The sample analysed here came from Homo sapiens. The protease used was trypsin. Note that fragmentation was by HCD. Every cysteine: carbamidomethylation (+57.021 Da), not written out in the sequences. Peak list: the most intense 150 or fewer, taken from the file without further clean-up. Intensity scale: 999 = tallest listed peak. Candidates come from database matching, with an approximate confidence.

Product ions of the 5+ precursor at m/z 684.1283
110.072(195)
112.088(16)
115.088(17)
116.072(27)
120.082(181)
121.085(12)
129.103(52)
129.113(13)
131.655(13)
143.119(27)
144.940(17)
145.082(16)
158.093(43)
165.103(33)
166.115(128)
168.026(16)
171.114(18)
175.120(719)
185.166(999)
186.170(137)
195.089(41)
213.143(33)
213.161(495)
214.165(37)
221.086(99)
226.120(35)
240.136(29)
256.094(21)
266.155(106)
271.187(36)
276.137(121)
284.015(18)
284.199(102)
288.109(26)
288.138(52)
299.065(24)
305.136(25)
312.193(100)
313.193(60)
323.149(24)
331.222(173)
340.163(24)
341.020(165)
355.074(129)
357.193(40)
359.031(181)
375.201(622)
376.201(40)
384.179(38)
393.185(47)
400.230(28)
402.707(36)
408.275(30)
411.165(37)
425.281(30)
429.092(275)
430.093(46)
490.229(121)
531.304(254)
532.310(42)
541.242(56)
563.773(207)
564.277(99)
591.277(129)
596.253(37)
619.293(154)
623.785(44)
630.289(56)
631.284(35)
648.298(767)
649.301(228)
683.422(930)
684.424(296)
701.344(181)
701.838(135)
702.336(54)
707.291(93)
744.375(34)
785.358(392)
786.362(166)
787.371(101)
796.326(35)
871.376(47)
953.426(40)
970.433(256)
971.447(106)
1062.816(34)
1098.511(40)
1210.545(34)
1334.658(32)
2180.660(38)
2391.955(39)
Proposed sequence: LDTVRSICHHSHKRLVACFQGQHGTDAER as its M+1 isotope
How sure: 70%
Lower-ranked matches: LDTVRSICHHSHKRLVACFQ[Deamidated]GQHGTDAER - 20%
The 1 Da shift has two readings: isotope or deamidation.
Protein's organism: Homo sapiens
Measured neutral mass: 3415.605 Da (M+1 peak)
Ions assigned (best match): {"110.072": "H immonium", "112.088": "R-NH3 immonium", "120.082": "F immonium", "121.085": "F immonium isotope", "129.113": "R immonium", "143.119": "int VA-CO", "158.093": "y1-NH3", "171.114": "int VA", "175.120": "y1", "185.166": "int LV-CO", "186.170": "int LV-CO isotope", "195.089": "int HG", "213.161": "int LV", "214.165": "int LV isotope", "276.137": "int FQ", "284.199": "int LVA", "323.149": "int GQH", "357.193": "y3-H2O", "375.201": "y3", "384.179": "y7-H2O++", "393.185": "y7++", "411.165": "int HGTD", "490.229": "y4", "541.242": "y10-NH3++", "591.277": "y5", "630.289": "y6-H2O", "648.298": "y6", "649.301": "y6 isotope", "785.358": "y7", "786.362": "y7 isotope", "787.371": "y7 2nd isotope", "970.433": "y9"}